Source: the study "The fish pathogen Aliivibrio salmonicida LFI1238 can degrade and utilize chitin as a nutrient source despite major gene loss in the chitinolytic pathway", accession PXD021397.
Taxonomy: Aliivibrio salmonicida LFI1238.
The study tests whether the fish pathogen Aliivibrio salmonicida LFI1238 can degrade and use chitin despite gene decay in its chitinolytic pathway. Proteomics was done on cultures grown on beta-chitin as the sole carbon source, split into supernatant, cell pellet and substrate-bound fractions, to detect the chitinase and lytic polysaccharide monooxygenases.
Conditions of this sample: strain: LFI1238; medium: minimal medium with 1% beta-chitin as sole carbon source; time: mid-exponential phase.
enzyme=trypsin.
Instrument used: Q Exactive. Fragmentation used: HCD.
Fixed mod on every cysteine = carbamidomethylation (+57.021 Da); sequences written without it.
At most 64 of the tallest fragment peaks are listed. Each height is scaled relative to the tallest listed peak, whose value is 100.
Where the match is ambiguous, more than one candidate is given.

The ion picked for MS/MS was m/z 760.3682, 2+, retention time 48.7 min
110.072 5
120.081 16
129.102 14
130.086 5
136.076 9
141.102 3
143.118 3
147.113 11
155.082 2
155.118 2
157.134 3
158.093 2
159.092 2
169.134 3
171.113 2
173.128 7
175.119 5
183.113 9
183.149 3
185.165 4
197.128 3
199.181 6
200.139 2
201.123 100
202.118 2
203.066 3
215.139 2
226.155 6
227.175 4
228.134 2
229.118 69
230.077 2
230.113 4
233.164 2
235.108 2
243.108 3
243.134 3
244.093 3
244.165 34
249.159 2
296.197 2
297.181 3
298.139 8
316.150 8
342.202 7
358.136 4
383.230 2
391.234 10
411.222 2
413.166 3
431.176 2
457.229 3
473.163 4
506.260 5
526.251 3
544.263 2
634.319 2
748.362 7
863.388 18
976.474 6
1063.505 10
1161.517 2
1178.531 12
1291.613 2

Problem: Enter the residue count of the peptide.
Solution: Peptide length = 13 residues.

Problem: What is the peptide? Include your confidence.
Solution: DLLDSIDNQDFPK
Probability: 0.99

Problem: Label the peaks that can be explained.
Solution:
120.081 imm(F)
129.102 y1-18
130.086 y1-17
147.113 y1
199.181 int. LL-28
201.123 a2
203.066 int. DS
226.155 y2-18
227.175 int. LL
229.118 b2
230.077 int. DN
243.108 int. NQ
244.093 int. QD
244.165 y2
298.139 int. LDS-18
316.150 int. LDS
342.202 b3
358.136 int. DNQ
391.234 y3
431.176 int. DSID
457.229 b4
473.163 int. DNQD
506.260 y4
526.251 b5-18
544.263 b5
634.319 y5
748.362 y6
863.388 y7
976.474 y8
1063.505 y9
1178.531 y10
1291.613 y11